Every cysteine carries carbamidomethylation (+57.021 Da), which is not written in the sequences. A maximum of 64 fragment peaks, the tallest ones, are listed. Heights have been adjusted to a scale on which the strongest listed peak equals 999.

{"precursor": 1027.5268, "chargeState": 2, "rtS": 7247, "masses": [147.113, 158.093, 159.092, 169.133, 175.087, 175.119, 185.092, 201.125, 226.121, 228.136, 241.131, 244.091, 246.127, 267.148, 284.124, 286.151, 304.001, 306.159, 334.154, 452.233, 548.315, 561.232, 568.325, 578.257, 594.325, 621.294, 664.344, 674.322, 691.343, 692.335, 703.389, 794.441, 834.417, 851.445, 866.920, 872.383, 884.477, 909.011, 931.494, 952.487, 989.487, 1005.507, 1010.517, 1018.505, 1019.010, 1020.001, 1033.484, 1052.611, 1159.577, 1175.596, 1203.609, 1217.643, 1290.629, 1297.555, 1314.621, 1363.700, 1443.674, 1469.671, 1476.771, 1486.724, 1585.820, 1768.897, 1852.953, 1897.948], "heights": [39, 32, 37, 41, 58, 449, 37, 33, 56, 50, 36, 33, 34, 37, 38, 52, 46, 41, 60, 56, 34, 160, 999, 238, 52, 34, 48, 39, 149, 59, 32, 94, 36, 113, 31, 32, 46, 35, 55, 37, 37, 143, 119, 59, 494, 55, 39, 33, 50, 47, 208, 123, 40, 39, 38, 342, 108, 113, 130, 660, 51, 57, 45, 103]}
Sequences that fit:
1. REYEIPSNLTPADVFFR - near certain, 99%
PTMs: none
Chemical formula: C94H140N24O28
Backbone bonds with an ion: 10 of 16
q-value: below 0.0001
Species: Homo sapiens
Observed mass: 2053.039 Da
Stretches of unproven order: Y3-E4, P6-N8, P11-D13, V14-F15
Matched peaks:
175.12 → y1
568.33 → y4
851.45 → y7
952.49 → y8
1363.70 → y12
1476.77 → y13
1768.90 → y15
1897.95 → y16
286.15 → b2
578.26 → b4
691.34 → b5
989.49 → b8
1203.61 → b10
1486.72 → b13
866.92 → b15 2+
158.09 → y1-NH3
452.23 → y3-NH3
834.42 → y7-NH3
561.23 → b4-NH3
674.32 → b5-NH3
1469.67 → b13-NH3
1018.51 → precursor-H2O 2+
1019.01 → precursor-NH3 2+
185.09 → int PS
228.14 → int NL
284.12 → int PAD

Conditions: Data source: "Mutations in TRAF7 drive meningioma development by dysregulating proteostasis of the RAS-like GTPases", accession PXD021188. The sample under study is from Homo sapiens. Conditions of this sample: material: primary meningeal cells; extract: tryptic digest, total proteome. The digest was prepared with trypsin. Spectra from Q Exactive HF.